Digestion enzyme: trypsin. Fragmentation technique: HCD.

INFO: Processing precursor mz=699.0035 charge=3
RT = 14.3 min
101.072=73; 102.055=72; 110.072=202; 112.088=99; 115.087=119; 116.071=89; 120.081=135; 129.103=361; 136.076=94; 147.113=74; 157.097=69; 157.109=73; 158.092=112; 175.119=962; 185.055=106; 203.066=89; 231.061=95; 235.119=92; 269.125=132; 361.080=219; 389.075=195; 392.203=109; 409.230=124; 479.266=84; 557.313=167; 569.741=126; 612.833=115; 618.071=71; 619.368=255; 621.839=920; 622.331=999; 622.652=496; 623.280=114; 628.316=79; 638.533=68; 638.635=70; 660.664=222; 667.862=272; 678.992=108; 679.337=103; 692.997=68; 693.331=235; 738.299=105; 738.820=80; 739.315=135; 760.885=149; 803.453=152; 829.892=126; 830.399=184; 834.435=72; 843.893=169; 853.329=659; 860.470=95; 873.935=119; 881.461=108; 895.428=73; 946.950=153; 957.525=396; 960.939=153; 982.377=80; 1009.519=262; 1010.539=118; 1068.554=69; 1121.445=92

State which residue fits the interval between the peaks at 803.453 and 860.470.
For a gap of 57.017, the match is glycine (G), with residue mass 57.021.

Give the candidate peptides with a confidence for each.
1. DDTSRYDERPGPSPLPHR 0.99

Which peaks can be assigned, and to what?
y1 (175.119); y3 (409.230); y5 (619.368); y7 (803.453); y8 (860.470); y9 (957.525); y9++ (479.266); y10++ (557.313); y11++ (621.839); y13++ (760.885); y17+++ (660.664); b2 (231.061); b6 (738.299); b7 (853.329); b8 (982.377); b9++ (569.741); b13++ (738.820); b15++ (843.893); b17++ (960.939); y1-H2O (157.109); y1-NH3 (158.092); y3-NH3 (392.203); y11-H2O++ (612.833); y15-NH3++ (873.935); b9-NH3 (1121.445); a2 (203.066); precursor-H2O+++ (692.997); precursor-NH3+++ (693.331); internal-PH (235.119); immonium E (102.055); immonium H (110.072); immonium R-NH3 (112.088); immonium Y (136.076); b13++ isotope (739.315)